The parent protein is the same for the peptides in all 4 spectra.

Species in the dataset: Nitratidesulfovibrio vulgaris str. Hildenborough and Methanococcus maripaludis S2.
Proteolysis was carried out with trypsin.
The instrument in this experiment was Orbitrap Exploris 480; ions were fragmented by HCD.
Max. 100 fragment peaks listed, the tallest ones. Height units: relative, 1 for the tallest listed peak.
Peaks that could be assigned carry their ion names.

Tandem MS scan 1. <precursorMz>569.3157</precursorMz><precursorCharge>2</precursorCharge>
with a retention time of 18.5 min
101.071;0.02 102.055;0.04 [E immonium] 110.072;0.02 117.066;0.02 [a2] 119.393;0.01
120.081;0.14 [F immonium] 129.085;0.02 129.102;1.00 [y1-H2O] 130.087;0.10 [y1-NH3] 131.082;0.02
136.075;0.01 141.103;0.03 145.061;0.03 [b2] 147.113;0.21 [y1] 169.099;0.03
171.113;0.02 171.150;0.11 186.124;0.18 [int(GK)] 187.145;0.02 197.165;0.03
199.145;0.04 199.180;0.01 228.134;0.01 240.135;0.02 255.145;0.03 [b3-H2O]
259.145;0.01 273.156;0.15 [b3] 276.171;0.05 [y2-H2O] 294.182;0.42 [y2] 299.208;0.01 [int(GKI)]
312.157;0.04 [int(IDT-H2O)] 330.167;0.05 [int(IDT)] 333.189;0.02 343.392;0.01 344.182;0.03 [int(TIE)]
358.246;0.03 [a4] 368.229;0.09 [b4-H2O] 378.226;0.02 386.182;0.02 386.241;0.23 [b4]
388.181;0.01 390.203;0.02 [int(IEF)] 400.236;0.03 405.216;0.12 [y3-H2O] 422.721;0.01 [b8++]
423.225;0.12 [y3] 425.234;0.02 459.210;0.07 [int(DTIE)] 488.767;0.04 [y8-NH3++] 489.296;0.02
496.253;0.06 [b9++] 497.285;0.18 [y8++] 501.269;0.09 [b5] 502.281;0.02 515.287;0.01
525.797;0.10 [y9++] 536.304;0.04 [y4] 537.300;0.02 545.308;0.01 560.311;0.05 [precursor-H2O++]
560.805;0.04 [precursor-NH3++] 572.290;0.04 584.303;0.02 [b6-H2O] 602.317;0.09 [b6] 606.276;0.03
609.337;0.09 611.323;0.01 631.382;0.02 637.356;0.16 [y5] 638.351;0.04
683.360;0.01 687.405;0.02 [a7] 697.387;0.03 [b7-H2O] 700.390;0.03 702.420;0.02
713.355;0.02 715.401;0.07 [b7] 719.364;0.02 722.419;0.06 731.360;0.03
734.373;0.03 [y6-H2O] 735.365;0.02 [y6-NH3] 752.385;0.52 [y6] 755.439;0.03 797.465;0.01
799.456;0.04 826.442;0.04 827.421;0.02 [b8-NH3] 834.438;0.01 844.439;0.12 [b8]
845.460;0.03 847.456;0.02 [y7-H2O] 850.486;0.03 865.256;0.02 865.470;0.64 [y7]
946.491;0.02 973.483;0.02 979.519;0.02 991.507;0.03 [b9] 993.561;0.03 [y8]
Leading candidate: SGKIDTIEFK (0.99)
Probable second peptide in the scan: ASEQILYASR (2+, m/z 569.30): y3 333.19, y5 609.34, y6 722.42, y8 979.52

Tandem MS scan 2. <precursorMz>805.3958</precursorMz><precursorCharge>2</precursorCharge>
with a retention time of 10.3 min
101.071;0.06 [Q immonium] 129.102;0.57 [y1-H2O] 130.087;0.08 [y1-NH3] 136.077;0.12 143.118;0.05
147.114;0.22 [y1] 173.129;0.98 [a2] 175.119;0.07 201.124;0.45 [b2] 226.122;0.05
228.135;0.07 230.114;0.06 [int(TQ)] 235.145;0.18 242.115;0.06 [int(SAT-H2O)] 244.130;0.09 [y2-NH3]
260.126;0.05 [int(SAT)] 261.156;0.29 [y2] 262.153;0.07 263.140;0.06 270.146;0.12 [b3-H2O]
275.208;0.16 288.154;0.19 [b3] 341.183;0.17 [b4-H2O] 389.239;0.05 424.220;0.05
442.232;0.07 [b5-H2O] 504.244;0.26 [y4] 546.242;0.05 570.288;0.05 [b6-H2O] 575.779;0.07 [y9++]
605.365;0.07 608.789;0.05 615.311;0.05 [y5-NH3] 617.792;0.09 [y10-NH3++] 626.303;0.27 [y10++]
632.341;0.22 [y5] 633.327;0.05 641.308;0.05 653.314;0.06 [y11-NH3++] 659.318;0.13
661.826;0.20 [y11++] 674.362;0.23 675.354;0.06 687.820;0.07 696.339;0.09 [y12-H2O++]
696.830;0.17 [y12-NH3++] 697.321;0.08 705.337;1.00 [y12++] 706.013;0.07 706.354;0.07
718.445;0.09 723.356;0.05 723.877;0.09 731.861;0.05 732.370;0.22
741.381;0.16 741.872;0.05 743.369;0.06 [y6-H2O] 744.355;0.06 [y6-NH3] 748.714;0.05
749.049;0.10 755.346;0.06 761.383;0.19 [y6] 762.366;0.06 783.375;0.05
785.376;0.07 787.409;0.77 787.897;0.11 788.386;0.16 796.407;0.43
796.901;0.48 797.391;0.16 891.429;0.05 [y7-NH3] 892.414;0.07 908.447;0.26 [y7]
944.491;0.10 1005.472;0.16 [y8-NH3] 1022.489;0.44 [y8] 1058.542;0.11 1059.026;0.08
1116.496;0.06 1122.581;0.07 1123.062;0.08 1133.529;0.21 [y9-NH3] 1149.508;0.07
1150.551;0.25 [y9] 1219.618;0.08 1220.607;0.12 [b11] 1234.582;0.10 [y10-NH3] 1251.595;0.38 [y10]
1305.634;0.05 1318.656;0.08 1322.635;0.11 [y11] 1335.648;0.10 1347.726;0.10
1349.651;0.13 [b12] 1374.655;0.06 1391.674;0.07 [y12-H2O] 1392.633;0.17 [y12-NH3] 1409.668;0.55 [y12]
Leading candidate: TVSATQNFEKNENK (0.99)

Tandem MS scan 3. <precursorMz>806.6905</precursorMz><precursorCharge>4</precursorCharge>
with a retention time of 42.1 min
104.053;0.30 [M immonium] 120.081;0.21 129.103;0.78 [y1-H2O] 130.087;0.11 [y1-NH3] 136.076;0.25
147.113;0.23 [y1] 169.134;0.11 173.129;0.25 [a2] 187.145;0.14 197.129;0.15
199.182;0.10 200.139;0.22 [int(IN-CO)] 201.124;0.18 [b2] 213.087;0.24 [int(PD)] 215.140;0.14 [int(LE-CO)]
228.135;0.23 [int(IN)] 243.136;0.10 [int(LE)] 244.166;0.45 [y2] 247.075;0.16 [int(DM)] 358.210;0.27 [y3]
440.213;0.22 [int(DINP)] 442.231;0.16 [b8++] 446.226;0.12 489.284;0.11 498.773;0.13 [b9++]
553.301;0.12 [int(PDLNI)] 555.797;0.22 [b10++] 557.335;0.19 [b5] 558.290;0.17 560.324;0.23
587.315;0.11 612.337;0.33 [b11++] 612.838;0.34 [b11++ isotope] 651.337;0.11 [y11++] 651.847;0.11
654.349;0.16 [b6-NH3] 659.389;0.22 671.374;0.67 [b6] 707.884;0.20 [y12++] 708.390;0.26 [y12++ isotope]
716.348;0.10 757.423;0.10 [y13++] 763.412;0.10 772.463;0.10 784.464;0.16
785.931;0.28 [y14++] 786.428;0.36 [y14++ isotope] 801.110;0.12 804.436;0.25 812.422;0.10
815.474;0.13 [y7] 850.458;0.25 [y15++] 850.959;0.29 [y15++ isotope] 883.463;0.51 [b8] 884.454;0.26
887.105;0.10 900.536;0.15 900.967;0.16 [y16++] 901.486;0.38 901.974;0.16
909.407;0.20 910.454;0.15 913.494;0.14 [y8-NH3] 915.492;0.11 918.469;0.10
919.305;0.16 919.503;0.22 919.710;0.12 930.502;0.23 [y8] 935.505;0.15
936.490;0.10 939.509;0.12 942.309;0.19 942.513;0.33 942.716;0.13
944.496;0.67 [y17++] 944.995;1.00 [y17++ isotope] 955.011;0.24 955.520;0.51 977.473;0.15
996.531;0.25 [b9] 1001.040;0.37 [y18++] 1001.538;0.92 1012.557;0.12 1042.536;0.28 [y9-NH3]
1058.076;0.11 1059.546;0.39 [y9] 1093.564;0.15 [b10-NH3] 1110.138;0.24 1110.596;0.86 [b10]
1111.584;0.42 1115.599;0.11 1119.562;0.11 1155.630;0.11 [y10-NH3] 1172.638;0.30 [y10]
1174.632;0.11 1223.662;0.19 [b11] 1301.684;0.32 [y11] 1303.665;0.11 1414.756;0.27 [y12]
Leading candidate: SLKDINPDLNIISTEGVLEIEDMKVVNPK (0.99)

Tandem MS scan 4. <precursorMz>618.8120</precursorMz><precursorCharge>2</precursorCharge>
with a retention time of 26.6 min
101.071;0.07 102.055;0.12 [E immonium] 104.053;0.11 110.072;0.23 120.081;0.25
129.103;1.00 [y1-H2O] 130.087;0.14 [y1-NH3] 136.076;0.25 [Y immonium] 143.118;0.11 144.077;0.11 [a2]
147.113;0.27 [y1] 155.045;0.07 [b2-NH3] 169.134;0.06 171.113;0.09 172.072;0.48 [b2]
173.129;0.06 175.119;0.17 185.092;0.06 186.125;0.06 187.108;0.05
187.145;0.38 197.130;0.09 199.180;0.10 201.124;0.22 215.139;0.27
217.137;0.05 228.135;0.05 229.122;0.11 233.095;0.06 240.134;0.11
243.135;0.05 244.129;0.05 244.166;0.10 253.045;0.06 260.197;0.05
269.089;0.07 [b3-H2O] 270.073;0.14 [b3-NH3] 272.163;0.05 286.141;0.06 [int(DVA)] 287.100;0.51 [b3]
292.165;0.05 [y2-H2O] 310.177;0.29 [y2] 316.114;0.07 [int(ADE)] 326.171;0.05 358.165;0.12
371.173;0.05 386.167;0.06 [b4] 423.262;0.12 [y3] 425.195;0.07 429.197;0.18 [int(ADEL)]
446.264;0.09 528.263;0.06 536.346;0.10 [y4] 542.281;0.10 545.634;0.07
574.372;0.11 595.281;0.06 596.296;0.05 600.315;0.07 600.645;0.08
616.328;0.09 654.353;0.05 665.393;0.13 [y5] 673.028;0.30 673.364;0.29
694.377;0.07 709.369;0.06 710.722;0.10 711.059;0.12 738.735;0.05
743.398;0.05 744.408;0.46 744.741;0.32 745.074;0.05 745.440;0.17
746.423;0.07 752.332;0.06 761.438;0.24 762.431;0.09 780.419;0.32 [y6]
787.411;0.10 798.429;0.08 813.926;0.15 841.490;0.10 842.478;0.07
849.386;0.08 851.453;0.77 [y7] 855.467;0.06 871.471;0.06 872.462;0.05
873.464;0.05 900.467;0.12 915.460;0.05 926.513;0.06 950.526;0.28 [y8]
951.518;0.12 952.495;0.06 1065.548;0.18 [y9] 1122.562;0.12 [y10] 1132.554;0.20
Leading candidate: NGDVADELIYK (0.99)

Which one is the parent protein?
Conserved hypothetical archaeal protein (MMP1217, Q6LXX8, Methanococcus maripaludis).

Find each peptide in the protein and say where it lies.
TVSATQNFEKNENK (23-36), SGKIDTIEFK (44-53), SLKDINPDLNIISTEGVLEIEDMKVVNPK (126-154), NGDVADELIYK (192-202).

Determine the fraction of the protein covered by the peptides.
Together they cover 64 out of 219 residues (29%).